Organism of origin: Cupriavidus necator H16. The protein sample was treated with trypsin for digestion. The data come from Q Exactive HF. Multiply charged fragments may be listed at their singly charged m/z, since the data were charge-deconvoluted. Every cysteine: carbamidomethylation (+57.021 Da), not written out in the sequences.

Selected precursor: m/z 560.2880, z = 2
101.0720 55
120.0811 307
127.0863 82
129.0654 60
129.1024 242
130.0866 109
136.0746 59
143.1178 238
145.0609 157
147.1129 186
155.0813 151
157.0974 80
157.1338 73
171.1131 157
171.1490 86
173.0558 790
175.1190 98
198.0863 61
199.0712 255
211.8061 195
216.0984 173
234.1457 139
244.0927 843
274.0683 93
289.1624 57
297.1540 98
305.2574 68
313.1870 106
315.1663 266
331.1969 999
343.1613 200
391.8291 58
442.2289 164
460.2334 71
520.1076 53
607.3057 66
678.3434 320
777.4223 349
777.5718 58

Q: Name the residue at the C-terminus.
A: That is lysine (K).

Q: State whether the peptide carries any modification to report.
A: Yes, it is modified: deamidation on N1.

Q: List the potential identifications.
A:
- N(deam)GAVVAFEPSK | 98%

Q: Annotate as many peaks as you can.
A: 147.1129 = y1 | 234.1457 = y2 | 331.1969 = y3 | 607.3057 = y5 | 678.3434 = y6 | 777.4223 = y7 | 173.0558 = b2 | 244.0927 = b3 | 343.1613 = b4 | 442.2289 = b5 | 129.1024 = y1-H2O | 130.0866 = y1-NH3 | 313.1870 = y3-H2O | 145.0609 = a2 | 216.0984 = a3 | 315.1663 = a4 | 101.0720 = int. GA-CO | 129.0654 = int. GA | 143.1178 = int. AV-CO | 171.1131 = int. AV | 120.0811 = immonium F